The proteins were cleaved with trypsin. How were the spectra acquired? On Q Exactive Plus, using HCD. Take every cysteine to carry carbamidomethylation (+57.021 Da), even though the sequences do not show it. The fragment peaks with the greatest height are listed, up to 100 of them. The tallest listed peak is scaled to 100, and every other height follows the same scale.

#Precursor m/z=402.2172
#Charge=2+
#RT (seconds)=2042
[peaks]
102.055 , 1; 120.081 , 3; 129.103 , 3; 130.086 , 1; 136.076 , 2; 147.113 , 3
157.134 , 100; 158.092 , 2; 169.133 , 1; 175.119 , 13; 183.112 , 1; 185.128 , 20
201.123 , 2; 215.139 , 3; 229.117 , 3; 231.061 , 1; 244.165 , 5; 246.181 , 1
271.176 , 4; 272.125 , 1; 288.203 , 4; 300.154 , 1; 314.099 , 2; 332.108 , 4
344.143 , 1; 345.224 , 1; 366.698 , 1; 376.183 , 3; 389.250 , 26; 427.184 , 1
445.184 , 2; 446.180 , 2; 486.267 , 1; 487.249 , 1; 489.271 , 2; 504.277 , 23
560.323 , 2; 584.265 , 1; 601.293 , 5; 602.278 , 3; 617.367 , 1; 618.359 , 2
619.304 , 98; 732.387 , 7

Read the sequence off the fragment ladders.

Precursor m/z 402.2172 at 2+ works out to 802.420 Da neutral mass.

y-ion ladder, read starting at the C-terminus, from H2O plus a proton (19.018):
y1 175.119: +156.101 = R
y2 288.203: +113.084 = L/I
y3 389.250: +101.047 = T
y4 504.277: +115.027 = D
y5 619.304: +115.027 = D
y6 732.387: +113.083 = L/I
From: last y ion; to: whole peptide (MH+); difference: 71.04 = A

The b ladder begins at 1.007 (a proton) and is read from the N-terminus:
b2 185.128: +184.121 = possibly A + L/I (order not shown)
b3 300.154: +115.026 = D

With a calculated mass of 802.418 Da, ALDDTLR is the matched peptide. The masses do not tell L from I, so that choice is not read from the ladders.

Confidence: 99%
Matched peaks: 157.134 a2+ | 158.092 y1-NH3+ | 175.119 y1+ | 185.128 b2+ | 201.123 int LD-CO | 215.139 int TL | 229.117 int LD | 231.061 int DD | 271.176 y2-NH3+ | 288.203 y2+ | 300.154 b3+ | 314.099 int DDT-H2O | 332.108 int DDT | 344.143 int LDD | 366.698 y6++ | 389.250 y3+ | 486.267 y4-H2O+ | 487.249 y4-NH3+ | 504.277 y4+ | 601.293 y5-H2O+ | 602.278 y5-NH3+ | 619.304 y5+ | 732.387 y6+